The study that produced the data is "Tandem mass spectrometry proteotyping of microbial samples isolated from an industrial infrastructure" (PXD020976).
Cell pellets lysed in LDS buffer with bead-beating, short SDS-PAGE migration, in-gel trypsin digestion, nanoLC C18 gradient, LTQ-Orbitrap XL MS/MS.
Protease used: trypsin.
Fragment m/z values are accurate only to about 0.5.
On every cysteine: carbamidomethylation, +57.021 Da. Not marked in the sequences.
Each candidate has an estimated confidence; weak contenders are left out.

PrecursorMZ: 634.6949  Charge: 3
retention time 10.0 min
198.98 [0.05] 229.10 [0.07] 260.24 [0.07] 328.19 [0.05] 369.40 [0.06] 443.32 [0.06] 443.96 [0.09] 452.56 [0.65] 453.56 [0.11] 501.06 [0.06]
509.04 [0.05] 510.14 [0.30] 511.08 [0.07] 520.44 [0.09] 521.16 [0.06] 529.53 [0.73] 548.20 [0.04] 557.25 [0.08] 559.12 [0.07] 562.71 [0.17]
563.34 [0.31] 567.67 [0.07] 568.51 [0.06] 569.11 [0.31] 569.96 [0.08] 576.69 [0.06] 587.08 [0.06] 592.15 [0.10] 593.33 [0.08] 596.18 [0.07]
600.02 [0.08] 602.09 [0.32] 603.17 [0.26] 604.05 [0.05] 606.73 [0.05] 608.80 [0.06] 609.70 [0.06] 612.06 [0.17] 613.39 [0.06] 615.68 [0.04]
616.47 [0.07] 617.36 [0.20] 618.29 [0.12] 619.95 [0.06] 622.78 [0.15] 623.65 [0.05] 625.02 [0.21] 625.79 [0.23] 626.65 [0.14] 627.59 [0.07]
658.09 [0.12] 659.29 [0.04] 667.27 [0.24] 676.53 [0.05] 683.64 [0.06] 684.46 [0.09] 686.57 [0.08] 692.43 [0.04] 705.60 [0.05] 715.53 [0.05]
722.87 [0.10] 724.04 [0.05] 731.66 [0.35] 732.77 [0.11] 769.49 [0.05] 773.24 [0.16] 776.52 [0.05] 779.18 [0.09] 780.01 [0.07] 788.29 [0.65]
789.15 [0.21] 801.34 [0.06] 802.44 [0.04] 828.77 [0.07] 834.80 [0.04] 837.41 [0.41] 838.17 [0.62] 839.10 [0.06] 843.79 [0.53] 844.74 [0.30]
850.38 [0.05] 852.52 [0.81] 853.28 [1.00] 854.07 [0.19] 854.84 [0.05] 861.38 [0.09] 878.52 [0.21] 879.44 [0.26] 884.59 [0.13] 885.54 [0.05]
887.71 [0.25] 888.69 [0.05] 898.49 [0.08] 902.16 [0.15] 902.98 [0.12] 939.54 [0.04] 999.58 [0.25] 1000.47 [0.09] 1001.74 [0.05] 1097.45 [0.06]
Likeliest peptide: VVEIEKADDVKRPYIK
Confidence: almost certain, 99%
Alternative assignments: n/a
Formula: C86H144N22O26
Precursor error: +0.3 ppm
Bonds covered: 12 of 15
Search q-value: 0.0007
Protein: 60S ribosomal protein L20 (LEL_01767, A0A162KGQ9)
Residues: 147-162
Residues whose order the peaks leave open: K6-A7, V10-K11, P13-Y14
Peaks accounted for:
m/z 260.24: y2
m/z 520.44: y4
m/z 676.53: y5
m/z 452.56: y7 2+
m/z 510.14: y8 2+
m/z 667.27: y11 2+
m/z 731.66: y12 2+
m/z 788.29: y13 2+
m/z 852.52: y14 2+
m/z 569.11: y14 3+
m/z 902.16: y15 2+
m/z 328.19: b3
m/z 769.49: b7
m/z 884.59: b8
m/z 999.58: b9
m/z 878.52: b15 2+
m/z 779.18: y13-H2O 2+
m/z 1000.47: b9 13C